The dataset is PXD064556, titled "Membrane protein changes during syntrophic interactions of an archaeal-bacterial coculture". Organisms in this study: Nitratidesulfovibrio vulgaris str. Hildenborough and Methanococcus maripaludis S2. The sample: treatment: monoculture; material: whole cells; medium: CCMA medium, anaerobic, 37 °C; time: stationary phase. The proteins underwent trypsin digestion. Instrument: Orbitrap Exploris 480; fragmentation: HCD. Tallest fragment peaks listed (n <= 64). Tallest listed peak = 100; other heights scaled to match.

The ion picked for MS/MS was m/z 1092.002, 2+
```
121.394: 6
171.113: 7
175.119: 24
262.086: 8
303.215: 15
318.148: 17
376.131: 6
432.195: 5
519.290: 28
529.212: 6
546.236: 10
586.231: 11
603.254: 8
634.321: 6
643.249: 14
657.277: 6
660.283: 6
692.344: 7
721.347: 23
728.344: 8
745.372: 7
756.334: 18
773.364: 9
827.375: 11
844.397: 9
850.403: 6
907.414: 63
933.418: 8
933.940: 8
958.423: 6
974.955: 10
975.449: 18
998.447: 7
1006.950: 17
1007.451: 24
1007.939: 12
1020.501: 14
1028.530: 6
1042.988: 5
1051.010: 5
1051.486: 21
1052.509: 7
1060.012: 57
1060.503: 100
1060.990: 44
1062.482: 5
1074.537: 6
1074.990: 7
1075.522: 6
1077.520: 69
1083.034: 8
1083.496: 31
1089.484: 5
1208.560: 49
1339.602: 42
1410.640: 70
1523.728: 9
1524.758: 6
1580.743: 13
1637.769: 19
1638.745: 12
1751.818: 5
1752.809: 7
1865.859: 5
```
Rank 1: AVM[Oxidation]NNGGIAMMGIGESDSEKR
Probability: 99%
Explained intensity: 77%
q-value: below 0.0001
Neutral mass: 2181.989 Da
Order not shown by the fragments: A1-V2, S18-E19
Peak identities: y1 175.119; y2 303.215; y4 519.290; y5 634.321; y6 721.347; y7 850.403; y8 907.414; y9 1020.501; y10 1077.520; y11 1208.560; y12 1339.602; y13 1410.640; y14 1523.728; y15 1580.743; y16 1637.769; y17 1751.818; y18 1865.859; y18 2+ 933.418; y19 2+ 1006.950; b2 171.113; b3 318.148; b4 432.195; b5 546.236; b6 603.254; b7 660.283; b8 773.364; b9 844.397; b10 975.449; y10-NH3 1060.503; y19-CH4SO 2+ 974.955; y19-NH3 2+ 998.447; b5-NH3 529.212; b6-NH3 586.231; b7-NH3 643.249; b8-NH3 756.334; b9-NH3 827.375; b10-NH3 958.423; a8 745.372; precursor-NH3 2+ 1083.496; internal-M[Oxidation]N 262.086; internal-M[Oxidation]NN 376.131; y19 2+ isotope 1007.451; y17 isotope 1752.809